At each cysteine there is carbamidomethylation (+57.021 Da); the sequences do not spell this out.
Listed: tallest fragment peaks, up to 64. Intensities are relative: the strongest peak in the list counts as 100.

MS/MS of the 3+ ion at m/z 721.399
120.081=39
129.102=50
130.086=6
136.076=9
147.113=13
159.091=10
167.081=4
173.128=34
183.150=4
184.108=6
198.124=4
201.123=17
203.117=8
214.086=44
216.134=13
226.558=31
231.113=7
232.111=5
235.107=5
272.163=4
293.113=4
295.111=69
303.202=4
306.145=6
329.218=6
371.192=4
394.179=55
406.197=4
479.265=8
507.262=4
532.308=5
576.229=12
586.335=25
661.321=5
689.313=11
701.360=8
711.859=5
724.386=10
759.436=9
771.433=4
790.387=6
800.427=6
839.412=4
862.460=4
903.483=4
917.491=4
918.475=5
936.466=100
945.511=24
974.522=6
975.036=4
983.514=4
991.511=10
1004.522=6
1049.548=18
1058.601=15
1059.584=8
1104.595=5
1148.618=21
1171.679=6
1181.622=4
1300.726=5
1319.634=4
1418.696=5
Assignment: SKLYELQEIIWNLKDAAK
How sure: very high, 99%
Elemental formula: C100H160N24O29
Explained intensity: 30%
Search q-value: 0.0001
Protein: Glycosyl hydrolase-like 10 domain-containing protein (Ferpe_1019, H9UC85)
Location: 272-289
Precursor neutral mass: 2161.175 Da
Annotated peaks: 129.10 y1-H2O+ | 130.09 y1-NH3+ | 136.08 Y immonium | 147.11 y1+ | 159.09 W immonium | 198.12 b2-H2O+ | 201.12 y2-NH3+ | 216.13 b2+ | 272.16 y3-NH3+ | 329.22 b3+ | 371.19 internal ELQ | 406.20 internal LYE | 532.31 y5+ | 586.34 y10++ | 759.44 y7+ | 771.43 y13++ | 862.46 b7+ | 917.49 y15++ | 945.51 y8+ | 991.51 b8+ | 1058.60 y9+ | 1104.60 b9+ | 1171.68 y10+ | 1300.73 y11+
Probable second peptide in the scan: SIAYAIKVDEAGFVDPWGVK, charge 3, m/z 722.38; its peaks: 303.20 y3+ | 701.36 y6+ | 800.43 y7+ | 1004.52 y9+ | 1418.70 y13+

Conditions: The material is from Fervidobacterium pennivorans DSM 9078. Sample conditions: strain: DSM 9078; genome: CP003260. Digested with trypsin. The mass spectrometer used for acquisition was Orbitrap Exploris 480.